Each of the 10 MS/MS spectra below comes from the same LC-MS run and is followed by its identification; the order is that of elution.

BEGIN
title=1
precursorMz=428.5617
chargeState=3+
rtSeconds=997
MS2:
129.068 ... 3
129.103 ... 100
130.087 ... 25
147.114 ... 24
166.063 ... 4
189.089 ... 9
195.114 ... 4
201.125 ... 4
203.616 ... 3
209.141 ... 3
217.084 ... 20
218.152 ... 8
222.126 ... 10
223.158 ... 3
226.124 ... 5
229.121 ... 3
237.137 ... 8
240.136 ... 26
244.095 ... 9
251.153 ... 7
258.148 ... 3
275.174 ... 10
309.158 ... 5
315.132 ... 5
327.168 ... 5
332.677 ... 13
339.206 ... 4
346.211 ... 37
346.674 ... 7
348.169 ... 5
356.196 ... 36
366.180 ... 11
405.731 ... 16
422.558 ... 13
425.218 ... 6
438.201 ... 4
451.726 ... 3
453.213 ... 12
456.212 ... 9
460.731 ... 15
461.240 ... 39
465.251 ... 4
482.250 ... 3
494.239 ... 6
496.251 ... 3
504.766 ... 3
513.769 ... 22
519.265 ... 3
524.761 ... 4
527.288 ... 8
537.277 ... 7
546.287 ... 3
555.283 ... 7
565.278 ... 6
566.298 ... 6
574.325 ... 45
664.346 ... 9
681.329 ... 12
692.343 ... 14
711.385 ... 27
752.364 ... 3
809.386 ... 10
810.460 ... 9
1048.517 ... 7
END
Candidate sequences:
  EKSQ[Deamidated]VHLDAGAK, probability 99%
Modified residues: deamidation on Q4 | Precursor error: +9.0 ppm | Backbone bonds with an ion: 9 of 11 | Precursor neutral mass: 1282.663 Da
Peak annotations: 129.103 y1-H2O, 574.325 y6, 461.240 y5, 346.211 y4, 356.196 y7^2+, 711.385 y7, 240.136 b2-H2O, 130.087 y1-NH3, 147.114 y1, 513.769 y10^2+, 217.084 int. SQ[Deamidated], 405.731 y8^2+, 460.731 b8-H2O^2+, 692.343 b6-H2O, 422.558 p-H2O^3+, 453.213 int. SQ[Deamidated]VH, 366.180 int. Q[Deamidated]VH, 275.174 y3, 189.089 int. SQ[Deamidated]-CO, 456.212 b4-H2O, 810.460 y8, 244.095 int. DAG, 218.152 y2, 237.137 int. VH, 555.283 b5-H2O, 346.674 b6-H2O^2+, 1048.517 b10-H2O, 251.153 int. HL, 315.132 int. DAGA, 327.168 b3-H2O, 465.251 int. VHLD, 524.761 b10-H2O^2+, 201.125 y2-NH3, 258.148 b2, 496.251 b9-H2O^2+, 504.766 y10-H2O^2+, 209.141 int. VH-CO, 229.121 int. Q[Deamidated]V, 129.068 int. AG, 223.158 int. HL-CO

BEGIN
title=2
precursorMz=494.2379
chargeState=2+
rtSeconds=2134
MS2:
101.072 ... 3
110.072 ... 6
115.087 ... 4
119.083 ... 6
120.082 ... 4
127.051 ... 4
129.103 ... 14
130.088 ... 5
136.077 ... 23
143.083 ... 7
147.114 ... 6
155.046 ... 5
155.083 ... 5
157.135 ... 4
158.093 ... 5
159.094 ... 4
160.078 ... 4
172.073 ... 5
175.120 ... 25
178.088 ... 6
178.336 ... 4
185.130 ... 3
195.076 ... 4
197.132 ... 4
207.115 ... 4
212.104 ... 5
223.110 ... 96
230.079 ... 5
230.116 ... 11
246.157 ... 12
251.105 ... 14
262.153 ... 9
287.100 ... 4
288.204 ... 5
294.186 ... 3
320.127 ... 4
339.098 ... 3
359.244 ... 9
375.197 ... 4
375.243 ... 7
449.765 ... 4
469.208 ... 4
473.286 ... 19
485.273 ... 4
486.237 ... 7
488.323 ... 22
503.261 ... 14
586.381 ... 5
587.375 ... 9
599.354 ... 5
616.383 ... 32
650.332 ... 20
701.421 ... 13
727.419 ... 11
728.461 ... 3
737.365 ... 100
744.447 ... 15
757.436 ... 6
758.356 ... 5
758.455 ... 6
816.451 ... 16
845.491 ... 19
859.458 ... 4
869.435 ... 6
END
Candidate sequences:
  SYSFQQ[Deamidated]AR, probability 85%
Modified residues: deamidation on Q6 | Precursor error: +15.7 ppm | Backbone bonds with an ion: 5 of 7 | Precursor neutral mass: 986.461 Da
Peak annotations: 737.365 y6, 223.110 a2, 175.120 y1, 136.077 immonium Y, 650.332 y5, 503.261 y4, 251.105 b2, 246.157 y2, 486.237 y4-NH3, 158.093 y1-NH3, 320.127 b3-H2O, 120.082 immonium F, 101.072 immonium Q

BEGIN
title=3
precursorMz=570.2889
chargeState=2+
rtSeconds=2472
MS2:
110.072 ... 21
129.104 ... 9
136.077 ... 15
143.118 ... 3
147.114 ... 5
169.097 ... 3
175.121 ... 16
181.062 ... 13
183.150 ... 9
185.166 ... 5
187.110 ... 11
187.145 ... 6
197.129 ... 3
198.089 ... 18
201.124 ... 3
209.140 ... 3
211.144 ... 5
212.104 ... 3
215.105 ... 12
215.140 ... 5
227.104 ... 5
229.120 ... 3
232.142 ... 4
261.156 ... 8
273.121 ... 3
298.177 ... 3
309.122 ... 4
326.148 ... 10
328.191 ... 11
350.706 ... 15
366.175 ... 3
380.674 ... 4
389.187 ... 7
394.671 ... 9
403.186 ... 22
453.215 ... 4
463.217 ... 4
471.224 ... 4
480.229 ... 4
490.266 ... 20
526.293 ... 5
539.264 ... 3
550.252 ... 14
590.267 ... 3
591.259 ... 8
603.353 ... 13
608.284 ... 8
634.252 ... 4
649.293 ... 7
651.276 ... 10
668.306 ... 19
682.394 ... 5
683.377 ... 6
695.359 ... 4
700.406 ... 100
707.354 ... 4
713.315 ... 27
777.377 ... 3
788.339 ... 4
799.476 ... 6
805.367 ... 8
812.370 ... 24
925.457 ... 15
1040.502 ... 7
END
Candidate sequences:
  VDIVYSSN[Deamidated]NK, probability 85%
  VDIVYSSNN[Deamidated]K, probability 10%
Modified residues: deamidation on N8 | Precursor error: +11.1 ppm | Backbone bonds with an ion: 8 of 9 | Precursor neutral mass: 1138.563 Da
Peak annotations (best match): 713.315 y6, 812.370 y7, 925.457 y8, 136.077 immonium Y, 550.252 y5, 215.105 b2, 187.110 a2, 328.191 b3, 129.104 y1-H2O, 261.156 y2, 1040.502 y9, 147.114 y1, 463.217 y4

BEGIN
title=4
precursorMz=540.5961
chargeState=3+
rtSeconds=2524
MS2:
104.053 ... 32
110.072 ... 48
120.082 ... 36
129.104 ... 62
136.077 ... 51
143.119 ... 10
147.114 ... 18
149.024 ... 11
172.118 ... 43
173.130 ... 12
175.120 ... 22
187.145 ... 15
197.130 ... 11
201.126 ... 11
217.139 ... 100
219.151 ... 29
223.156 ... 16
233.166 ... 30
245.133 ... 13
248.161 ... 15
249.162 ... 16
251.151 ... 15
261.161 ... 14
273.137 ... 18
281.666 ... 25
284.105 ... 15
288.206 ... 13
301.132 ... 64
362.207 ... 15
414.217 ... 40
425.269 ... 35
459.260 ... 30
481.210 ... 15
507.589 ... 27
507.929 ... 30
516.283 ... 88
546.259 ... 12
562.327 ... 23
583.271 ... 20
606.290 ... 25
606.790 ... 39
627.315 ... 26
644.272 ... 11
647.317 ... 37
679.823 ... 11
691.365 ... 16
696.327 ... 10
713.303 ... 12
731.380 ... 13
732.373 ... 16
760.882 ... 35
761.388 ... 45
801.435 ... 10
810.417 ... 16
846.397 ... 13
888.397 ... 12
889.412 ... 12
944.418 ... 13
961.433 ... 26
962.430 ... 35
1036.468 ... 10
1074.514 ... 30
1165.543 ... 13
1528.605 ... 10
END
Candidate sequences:
  MIYHIDDSQGPNTK with an M+1 precursor, probability 99%
Modified residues: none | Backbone bonds with an ion: 11 of 13 | Precursor neutral mass: 1618.766 Da (M+1 peak)
Peak annotations: 217.139 a2, 516.283 y5, 129.104 y1-H2O, 136.077 immonium Y, 110.072 immonium H, 414.217 int. IYH, 606.790 y11^2+ isotope, 962.430 y9 isotope, 104.053 immonium M, 459.260 y4, 1074.514 y10, 627.315 y6-NH3, 961.433 y9, 606.290 y11^2+, 273.137 b4^2+, 147.114 y1, 362.207 y3, 248.161 y2, 481.210 y9^2+, 944.418 y9-NH3, 731.380 y7, 245.133 b2, 846.397 y8, 888.397 b7

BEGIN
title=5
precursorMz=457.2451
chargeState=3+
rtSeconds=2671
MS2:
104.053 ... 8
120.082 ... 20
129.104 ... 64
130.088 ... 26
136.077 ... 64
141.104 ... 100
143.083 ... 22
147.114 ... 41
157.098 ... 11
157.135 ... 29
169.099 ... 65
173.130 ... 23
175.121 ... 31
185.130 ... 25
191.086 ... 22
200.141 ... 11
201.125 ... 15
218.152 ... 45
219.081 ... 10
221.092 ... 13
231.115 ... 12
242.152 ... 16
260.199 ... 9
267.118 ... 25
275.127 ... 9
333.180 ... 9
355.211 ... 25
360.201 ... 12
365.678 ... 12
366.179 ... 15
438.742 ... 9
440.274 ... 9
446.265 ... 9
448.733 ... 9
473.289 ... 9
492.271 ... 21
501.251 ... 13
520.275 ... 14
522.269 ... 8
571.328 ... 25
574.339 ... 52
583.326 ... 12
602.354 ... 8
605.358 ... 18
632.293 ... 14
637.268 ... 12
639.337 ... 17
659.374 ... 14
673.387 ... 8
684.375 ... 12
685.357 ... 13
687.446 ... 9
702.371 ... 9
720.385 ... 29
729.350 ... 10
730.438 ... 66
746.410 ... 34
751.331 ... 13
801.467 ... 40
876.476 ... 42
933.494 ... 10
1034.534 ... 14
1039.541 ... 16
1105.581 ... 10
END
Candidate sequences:
  PAPATTFTHLDAK, probability 99%
Modified residues: none | Precursor error: +7.1 ppm | Backbone bonds with an ion: 7 of 12 | Precursor neutral mass: 1368.713 Da
Peak annotations: 141.104 a2, 169.099 b2, 129.104 y1-H2O, 218.152 y2, 147.114 y1, 130.088 y1-NH3, 120.082 immonium F, 201.125 y2-NH3, 366.179 int. HLD, 583.326 y5, 684.375 y6, 200.141 y2-H2O, 446.265 y4, 333.180 y3

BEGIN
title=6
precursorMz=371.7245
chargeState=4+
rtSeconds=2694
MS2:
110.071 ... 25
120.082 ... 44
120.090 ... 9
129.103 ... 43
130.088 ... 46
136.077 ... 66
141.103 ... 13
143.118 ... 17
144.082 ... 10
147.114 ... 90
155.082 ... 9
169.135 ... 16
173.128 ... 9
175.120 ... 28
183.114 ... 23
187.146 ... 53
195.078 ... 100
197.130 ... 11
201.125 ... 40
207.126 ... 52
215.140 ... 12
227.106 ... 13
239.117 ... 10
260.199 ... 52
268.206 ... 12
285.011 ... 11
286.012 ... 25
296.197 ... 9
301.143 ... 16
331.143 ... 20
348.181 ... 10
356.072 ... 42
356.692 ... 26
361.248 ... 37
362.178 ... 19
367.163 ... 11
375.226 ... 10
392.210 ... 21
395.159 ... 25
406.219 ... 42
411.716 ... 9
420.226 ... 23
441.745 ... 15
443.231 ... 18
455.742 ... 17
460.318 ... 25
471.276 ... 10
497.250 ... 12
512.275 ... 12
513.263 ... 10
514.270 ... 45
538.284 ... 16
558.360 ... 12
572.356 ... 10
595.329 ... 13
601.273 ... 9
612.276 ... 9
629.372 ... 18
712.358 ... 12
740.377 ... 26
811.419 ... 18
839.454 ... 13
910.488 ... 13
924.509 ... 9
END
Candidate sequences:
  KDRNPEVALVTIK with an M+1 precursor, probability 99%
Modified residues: none | Backbone bonds with an ion: 7 of 12 | Precursor neutral mass: 1482.869 Da (M+1 peak)
Peak annotations: 147.114 y1, 260.199 y2, 130.088 y1-NH3, 129.103 y1-H2O, 361.248 y3, 740.377 b6, 460.318 y4, 420.226 b7^2+, 362.178 b6-NH3^2+, 455.742 b8^2+, 227.106 b2-NH3, 910.488 b8, 839.454 b7, 497.250 b4-NH3, 411.716 b7-NH3^2+

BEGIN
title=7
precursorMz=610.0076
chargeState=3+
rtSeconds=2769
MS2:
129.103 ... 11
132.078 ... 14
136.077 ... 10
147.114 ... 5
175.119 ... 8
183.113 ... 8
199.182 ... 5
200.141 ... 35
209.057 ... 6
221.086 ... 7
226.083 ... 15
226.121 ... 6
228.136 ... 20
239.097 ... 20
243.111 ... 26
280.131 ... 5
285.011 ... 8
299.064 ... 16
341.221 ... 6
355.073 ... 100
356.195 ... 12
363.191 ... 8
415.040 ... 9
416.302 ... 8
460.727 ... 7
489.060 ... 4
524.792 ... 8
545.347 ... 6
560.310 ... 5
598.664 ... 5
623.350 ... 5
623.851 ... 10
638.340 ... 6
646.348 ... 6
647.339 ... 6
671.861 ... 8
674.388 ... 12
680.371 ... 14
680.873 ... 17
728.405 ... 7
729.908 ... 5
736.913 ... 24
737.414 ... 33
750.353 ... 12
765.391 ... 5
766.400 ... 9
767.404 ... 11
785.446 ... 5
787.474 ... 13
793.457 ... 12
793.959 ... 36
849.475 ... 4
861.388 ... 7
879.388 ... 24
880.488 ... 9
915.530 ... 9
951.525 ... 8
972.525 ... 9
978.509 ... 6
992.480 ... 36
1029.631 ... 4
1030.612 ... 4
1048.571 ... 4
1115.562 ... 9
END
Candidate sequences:
  NQILNSENKLQ[Deamidated]ELRK, probability 99%
Modified residues: deamidation on Q11 | Precursor error: +8.7 ppm | Backbone bonds with an ion: 9 of 14 | Precursor neutral mass: 1827.001 Da
Peak annotations: 200.141 y3-NH3^2+, 737.414 y12^2+ isotope, 243.111 b2, 736.913 y12^2+, 680.873 y11^2+ isotope, 226.083 b2-NH3, 680.371 y11^2+, 787.474 y6, 356.195 b3, 674.388 y5, 793.457 y13^2+, 129.103 y1-H2O, 416.302 y3, 671.861 y11-NH3^2+, 728.405 y12-NH3^2+, 341.221 int. ILN, 545.347 y4, 623.350 y10^2+, 147.114 y1

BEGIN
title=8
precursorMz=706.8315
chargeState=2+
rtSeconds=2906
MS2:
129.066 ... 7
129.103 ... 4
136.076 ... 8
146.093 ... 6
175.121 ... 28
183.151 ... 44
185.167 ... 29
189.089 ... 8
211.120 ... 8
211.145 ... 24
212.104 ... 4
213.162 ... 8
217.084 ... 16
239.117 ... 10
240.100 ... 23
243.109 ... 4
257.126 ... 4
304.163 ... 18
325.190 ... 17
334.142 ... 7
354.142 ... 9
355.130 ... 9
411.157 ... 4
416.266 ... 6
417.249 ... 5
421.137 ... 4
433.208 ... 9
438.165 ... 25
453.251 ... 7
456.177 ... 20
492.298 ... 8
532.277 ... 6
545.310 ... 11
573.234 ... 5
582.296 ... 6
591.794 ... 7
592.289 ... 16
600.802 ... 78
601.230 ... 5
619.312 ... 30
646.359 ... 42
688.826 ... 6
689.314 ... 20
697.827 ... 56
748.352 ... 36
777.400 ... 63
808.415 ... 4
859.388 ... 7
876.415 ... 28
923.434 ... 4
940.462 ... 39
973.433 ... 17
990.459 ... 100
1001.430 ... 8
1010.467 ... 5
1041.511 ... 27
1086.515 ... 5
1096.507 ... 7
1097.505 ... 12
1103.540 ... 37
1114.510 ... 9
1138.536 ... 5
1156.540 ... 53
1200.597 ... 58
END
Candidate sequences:
  QQDTYMTQLQ[Deamidated]R, probability 95%
Modified residues: deamidation on Q10 | Precursor error: +5.8 ppm | Backbone bonds with an ion: 9 of 10 | Precursor neutral mass: 1411.648 Da
Peak annotations: 777.400 y6, 697.827 p-H2O^2+, 1156.540 y9, 646.359 y5, 940.462 y7, 175.121 y1, 1041.511 y8, 240.100 b2-NH3, 456.177 b4-NH3, 304.163 y2, 545.310 y4, 239.117 b2-H2O, 355.130 b3-NH3, 354.142 b3-H2O, 136.076 immonium Y, 1138.536 y9-H2O, 417.249 y3, 923.434 y7-NH3, 257.126 b2

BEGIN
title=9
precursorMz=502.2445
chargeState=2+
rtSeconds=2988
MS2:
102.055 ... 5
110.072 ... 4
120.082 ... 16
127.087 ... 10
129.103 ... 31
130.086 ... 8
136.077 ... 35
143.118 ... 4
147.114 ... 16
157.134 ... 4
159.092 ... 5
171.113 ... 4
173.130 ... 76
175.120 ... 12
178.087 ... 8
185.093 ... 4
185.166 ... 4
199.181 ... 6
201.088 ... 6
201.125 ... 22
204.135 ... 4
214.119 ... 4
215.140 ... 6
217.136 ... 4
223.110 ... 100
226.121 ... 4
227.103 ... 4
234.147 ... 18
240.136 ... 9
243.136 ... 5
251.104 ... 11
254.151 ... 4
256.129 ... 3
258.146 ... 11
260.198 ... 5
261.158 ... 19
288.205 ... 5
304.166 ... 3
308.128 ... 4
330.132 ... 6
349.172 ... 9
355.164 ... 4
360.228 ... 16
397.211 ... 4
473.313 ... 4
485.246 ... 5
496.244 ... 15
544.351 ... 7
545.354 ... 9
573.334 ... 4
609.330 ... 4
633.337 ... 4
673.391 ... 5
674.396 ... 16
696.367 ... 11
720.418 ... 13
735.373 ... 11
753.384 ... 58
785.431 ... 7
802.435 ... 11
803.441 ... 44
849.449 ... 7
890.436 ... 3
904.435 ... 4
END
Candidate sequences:
  SYGSIFDSK, probability 99%
Modified residues: none | Precursor error: +8.6 ppm | Backbone bonds with an ion: 7 of 8 | Precursor neutral mass: 1002.474 Da
Peak annotations: 223.110 a2, 173.130 int. SI-CO, 753.384 y7, 136.077 immonium Y, 129.103 y1-H2O, 201.125 int. SI, 234.147 y2, 120.082 immonium F, 147.114 y1, 496.244 y4, 258.146 int. GSI, 696.367 y6, 251.104 b2, 735.373 y7-H2O, 349.172 y3, 240.136 int. GSI-H2O, 130.086 y1-NH3, 609.330 y5, 308.128 b3

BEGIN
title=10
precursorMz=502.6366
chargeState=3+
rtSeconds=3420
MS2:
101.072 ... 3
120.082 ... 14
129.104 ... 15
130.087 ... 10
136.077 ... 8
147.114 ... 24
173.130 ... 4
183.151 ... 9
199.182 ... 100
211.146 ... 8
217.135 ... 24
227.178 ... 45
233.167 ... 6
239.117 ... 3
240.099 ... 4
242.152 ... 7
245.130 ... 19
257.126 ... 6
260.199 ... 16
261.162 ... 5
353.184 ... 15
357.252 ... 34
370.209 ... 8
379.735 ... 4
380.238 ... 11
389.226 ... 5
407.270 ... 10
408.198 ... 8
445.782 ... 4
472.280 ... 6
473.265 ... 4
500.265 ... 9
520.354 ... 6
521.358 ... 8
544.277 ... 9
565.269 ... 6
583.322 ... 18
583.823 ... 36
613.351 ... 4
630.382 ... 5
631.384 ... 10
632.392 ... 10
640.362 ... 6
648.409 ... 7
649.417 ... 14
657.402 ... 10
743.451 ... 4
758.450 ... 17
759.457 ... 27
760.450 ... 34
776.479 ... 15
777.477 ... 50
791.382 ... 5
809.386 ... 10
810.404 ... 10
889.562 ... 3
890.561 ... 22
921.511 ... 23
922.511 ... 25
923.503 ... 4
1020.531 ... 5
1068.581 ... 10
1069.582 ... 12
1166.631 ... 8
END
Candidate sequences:
  ILIPFYTGKDPLK with an M+1 precursor, probability 99%
Modified residues: none | Backbone bonds with an ion: 10 of 12 | Precursor neutral mass: 1504.888 Da (M+1 peak)
Peak annotations: 199.182 a2, 227.178 b2, 583.823 y10^2+ isotope, 357.252 y3, 759.457 y7 isotope, 922.511 y8 isotope, 147.114 y1, 921.511 y8, 583.322 y10^2+, 758.450 y7, 260.199 y2, 129.104 y1-H2O, 120.082 immonium F, 1069.582 y9 isotope, 1068.581 y9, 130.087 y1-NH3, 657.402 y6, 136.077 immonium Y, 408.198 int. PFY, 472.280 y4

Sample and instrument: Digestion enzyme: trypsin. Acquisition: HCD on Orbitrap Fusion Lumos.